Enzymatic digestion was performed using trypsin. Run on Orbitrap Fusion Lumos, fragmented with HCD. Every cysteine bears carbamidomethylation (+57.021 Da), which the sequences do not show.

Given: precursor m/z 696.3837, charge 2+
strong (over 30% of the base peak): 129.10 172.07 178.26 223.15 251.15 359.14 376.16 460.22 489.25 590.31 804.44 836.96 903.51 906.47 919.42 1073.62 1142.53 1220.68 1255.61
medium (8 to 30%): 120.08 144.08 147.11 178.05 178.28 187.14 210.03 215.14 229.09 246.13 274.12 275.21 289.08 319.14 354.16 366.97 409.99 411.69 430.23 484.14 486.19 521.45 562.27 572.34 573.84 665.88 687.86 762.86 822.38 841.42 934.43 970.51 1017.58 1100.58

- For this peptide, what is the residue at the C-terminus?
  Lysine, i.e. K.

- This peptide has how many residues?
  12 amino acid residues.

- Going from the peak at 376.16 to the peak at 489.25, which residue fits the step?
  Difference 113.09, in line with leucine or isoleucine (L/I) (residue mass 113.08).

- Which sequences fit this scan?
  1. [Carbamyl]-QFGIVTIGEEKK | fairly confident

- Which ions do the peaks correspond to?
  Imm-F: 120.08
y1-H2O: 129.10
a1: 144.08
y1: 147.11
b1: 172.07
TI-CO internal: 187.14
TI internal: 215.14
y2: 275.21
b2: 319.14
b3-NH3: 359.14
b3: 376.16
b4: 489.25
y5: 590.31
precursor-NH3(2+): 687.86
y7: 804.44
y8: 903.51
b9-H2O: 970.51
y10: 1073.62
y11: 1220.68